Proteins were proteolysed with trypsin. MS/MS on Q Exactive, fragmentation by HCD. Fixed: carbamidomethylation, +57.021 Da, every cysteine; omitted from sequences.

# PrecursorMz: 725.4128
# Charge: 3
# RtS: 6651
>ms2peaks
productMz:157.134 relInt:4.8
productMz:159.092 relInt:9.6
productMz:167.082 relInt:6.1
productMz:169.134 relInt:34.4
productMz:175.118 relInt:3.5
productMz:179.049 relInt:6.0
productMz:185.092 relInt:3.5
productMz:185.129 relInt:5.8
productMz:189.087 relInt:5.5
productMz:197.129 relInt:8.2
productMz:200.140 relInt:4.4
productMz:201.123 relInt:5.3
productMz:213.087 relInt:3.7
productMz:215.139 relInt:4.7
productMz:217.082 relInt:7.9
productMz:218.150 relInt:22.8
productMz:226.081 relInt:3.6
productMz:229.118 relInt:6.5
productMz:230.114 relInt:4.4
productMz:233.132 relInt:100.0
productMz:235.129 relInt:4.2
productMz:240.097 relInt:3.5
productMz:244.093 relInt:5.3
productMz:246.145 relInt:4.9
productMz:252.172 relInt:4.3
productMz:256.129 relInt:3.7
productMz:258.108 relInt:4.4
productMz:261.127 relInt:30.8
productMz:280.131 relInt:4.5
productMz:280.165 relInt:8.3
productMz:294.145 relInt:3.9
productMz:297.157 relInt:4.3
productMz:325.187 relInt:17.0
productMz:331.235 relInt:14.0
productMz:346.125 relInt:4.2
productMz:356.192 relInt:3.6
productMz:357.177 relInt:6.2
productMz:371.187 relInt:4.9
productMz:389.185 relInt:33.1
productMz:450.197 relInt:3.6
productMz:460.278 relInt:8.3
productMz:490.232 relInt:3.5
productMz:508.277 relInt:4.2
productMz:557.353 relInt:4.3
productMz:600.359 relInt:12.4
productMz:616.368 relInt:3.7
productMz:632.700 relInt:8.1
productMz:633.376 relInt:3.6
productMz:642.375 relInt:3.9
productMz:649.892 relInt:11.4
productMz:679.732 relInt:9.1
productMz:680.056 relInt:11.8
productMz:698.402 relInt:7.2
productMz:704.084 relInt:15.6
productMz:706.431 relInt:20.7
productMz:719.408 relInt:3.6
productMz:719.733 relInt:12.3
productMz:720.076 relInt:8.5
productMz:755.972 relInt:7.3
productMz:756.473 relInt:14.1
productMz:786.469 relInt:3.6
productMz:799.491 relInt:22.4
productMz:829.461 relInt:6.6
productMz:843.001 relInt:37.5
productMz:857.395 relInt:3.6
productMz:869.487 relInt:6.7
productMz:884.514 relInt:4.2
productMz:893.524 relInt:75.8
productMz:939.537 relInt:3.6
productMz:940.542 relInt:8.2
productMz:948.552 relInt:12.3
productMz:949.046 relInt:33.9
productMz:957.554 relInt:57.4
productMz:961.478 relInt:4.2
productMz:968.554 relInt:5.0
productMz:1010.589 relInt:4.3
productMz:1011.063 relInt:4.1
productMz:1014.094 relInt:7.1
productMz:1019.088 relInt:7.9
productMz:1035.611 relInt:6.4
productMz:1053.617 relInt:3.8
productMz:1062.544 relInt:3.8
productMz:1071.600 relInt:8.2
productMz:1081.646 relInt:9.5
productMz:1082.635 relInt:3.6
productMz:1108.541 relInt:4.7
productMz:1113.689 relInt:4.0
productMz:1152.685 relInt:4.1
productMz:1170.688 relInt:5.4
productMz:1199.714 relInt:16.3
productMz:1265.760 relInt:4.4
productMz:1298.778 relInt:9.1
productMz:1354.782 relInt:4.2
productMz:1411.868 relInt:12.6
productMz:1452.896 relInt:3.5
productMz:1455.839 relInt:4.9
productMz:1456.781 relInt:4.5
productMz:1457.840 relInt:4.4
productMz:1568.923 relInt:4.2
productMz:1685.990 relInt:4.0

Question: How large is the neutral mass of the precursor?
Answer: Computed: 2173.217 Da. Method: (m/z − 1.00728) × 3.

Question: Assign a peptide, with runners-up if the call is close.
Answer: {"M[+15.9949]LQTSSVLVSGLRGLGVEIAK": "99%"}

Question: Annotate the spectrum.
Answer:
- 218.150: y2
- 331.235: y3
- 460.278: y4
- 616.368: y6
- 786.469: y8
- 1199.714: y12
- 600.359: y12^2+
- 1298.778: y13
- 649.892: y13^2+
- 1411.868: y14
- 706.431: y14^2+
- 755.972: y15^2+
- 799.491: y16^2+
- 843.001: y17^2+
- 893.524: y18^2+
- 957.554: y19^2+
- 1014.094: y20^2+
- 261.127: b2
- 389.185: b3
- 490.232: b4
- 1062.544: b10
- 200.140: y2-H2O
- 201.123: y2-NH3
- 884.514: y18-H2O^2+
- 948.552: y19-H2O^2+
- 949.046: y19-NH3^2+
- 197.129: b2-CH4SO
- 325.187: b3-CH4SO
- 233.132: a2
- 704.084: precursor-CH4SO^3+
- 719.408: precursor-H2O^3+
- 719.733: precursor-NH3^3+
- 157.134: internal IA-CO
- 185.129: internal IA
- 189.087: internal TS
- 229.118: internal VE
- 230.114: internal QT

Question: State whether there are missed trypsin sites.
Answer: Uncut after R13; total 1.

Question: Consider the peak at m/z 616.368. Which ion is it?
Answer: m/z 616.368 is due to y6, that is, the last 6 residues (GVEIAK), charge 1+.

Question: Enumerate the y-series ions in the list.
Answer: y2, y3, y4, y6, y8, y12, y13, y14, y15, y16, y17, y18, y19 and y20.